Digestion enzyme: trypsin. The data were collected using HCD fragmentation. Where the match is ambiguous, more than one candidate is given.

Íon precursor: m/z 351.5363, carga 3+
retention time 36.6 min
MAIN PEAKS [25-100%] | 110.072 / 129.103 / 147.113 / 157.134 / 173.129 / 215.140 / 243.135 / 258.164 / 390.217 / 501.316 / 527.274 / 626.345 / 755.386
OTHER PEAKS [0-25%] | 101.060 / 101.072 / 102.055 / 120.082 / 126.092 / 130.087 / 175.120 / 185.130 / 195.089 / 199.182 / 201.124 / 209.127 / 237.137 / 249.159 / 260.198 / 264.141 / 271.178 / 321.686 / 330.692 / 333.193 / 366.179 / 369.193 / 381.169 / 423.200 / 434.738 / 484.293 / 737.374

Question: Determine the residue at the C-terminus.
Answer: That is lysine (K).

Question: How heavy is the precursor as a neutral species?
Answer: 1051.587 Da, calculated as (m/z − 1.00728) × 3.

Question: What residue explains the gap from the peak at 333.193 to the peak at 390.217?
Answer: The residue matching the gap of 57.024 is glycine (G), residue mass 57.021.

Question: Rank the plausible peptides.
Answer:
  AILEVHGWK (high)

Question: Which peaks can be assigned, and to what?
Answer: immonium E (102.06), immonium H (110.07), y1-H2O (129.10), y1-NH3 (130.09), y1 (147.11), a2 (157.13), b2 (185.13), internal HG (195.09), internal LE-CO (215.14), internal VH (237.14), internal LE (243.14), y4²⁺ (264.14), y2 (333.19), internal EVH (366.18), y6-H2O²⁺ (369.19), internal HGW (381.17), y3 (390.22), internal EVHG (423.20), y7²⁺ (434.74), y4 (527.27), y5 (626.35), y6-H2O (737.37), y6 (755.39)

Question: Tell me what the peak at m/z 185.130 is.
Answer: That peak, m/z 185.130, is b2: the first 2 residues (AI), charge 1+.

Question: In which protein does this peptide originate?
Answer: Mitochondrial RNA-splicing protein MRS4 (MRS4, P23500), residues 262 to 270.

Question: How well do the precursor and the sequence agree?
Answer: The calculated m/z equals 351.5344; accordingly, the error equals +5.3 ppm.